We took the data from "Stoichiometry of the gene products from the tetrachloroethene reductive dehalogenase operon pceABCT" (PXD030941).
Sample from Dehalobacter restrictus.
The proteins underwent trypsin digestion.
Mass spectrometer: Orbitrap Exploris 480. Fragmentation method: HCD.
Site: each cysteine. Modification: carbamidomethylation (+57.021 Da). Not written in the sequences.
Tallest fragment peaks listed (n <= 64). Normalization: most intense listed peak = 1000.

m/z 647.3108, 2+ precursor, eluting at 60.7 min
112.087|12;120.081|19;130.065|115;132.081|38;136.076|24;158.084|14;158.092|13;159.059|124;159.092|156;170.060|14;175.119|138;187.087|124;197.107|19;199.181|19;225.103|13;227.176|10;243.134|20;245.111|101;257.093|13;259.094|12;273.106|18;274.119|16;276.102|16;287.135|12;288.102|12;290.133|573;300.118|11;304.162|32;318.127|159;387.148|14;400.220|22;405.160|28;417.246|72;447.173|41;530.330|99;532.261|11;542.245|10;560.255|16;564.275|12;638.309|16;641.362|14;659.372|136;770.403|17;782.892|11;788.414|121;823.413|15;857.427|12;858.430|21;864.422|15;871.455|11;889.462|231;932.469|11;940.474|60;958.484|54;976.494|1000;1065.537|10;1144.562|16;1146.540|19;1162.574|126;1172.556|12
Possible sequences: {"MWSTEEILER": 0.99}
Mods: none
Theoretical neutral mass: 1292.6071 Da
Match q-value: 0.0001
Source protein: NH(3)-dependent NAD(+) synthetase (nadE, A0A857DGP3)
Observed mass: 1292.607 Da
Fragment assignments: [(112.087, "immonium R-NH3"), (158.092, "y1-NH3"), (159.092, "immonium W"), (175.119, "y1"), (199.181, "int(IL-CO)"), (227.176, "int(IL)"), (243.134, "int(EI)"), (259.094, "int(EE)"), (274.119, "int(WS)"), (287.135, "y2-NH3"), (290.133, "a2"), (300.118, "b2-H2O"), (304.162, "y2"), (318.127, "b2"), (387.148, "b3-H2O"), (400.220, "y3-NH3"), (405.160, "b3"), (417.246, "y3"), (447.173, "int(STEE)"), (530.330, "y4"), (638.309, "prec-H2O++"), (641.362, "y5-H2O"), (659.372, "y5"), (770.403, "y6-H2O"), (788.414, "y6"), (871.455, "y7-H2O"), (889.462, "y7"), (958.484, "y8-H2O"), (976.494, "y8"), (1144.562, "y9-H2O"), (1162.574, "y9")]